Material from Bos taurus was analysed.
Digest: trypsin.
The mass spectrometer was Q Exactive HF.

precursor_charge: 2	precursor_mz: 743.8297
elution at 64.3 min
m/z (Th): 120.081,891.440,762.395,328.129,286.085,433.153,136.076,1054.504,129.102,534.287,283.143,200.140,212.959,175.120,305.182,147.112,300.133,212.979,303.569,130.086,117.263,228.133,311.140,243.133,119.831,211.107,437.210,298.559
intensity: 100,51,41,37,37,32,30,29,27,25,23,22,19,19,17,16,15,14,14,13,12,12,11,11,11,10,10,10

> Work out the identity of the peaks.
mz,ion
147.112,y_1+
305.182,y_3+
534.287,y_5+
762.395,y_7+
891.440,y_8+
1054.504,y_9+
286.085,b_2+
433.153,b_3+
129.102,y_1-H2O+
130.086,y_1-NH3+
283.143,int(FY-CO)
311.140,int(FY)
120.081,immonium F
136.076,immonium Y

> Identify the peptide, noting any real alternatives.
* [Gln->pyro-Glu]-QC[Propionamide]FYEDITQGTK: confident, 99%

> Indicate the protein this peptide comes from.
Transmembrane emp24 domain-containing protein 7 (TMED7, A4IFT6), residues 48 to 59.